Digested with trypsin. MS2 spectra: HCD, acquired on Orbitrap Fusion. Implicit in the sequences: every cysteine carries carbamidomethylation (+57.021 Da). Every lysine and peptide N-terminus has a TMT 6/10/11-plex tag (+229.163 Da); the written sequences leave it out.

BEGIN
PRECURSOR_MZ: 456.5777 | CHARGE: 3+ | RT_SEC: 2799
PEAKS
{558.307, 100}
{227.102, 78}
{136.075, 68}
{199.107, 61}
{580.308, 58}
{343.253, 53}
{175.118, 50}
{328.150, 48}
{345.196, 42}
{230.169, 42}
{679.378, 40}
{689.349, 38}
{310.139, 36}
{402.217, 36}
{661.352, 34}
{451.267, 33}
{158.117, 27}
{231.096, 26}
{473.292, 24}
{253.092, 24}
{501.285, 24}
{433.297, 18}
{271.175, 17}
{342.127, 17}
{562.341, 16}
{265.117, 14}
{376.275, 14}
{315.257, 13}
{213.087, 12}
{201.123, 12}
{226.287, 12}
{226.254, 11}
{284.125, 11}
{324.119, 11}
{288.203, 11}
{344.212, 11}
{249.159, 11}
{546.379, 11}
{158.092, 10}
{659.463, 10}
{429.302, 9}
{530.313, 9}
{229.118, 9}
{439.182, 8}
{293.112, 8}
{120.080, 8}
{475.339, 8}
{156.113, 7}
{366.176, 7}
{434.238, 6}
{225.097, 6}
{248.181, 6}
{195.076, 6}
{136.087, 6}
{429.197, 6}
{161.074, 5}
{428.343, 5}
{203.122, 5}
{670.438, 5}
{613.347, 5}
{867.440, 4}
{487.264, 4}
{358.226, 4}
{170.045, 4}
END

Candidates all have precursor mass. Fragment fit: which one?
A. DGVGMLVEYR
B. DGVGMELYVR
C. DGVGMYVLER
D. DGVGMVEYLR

Answer: D
A count of matched b and y ions gives 8 for A, 8 for B, 8 for C and 11 for D.

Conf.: 99%
Fragment matches: 175.118 = y1; 288.203 = y2; 451.267 = y3; 580.308 = y4; 679.378 = y5; 867.440 = y7; 345.196 = b1; 402.217 = b2; 501.285 = b3; 558.307 = b4; 689.349 = b5; 158.092 = y1-NH3; 271.175 = y2-NH3; 434.238 = y3-NH3; 473.292 = a3; 530.313 = a4; 661.352 = a5; 201.123 = int VE-CO; 229.118 = int VE; 265.117 = int EY-CO; 293.112 = int EY; 136.075 = Y immonium; 230.169 = intact tag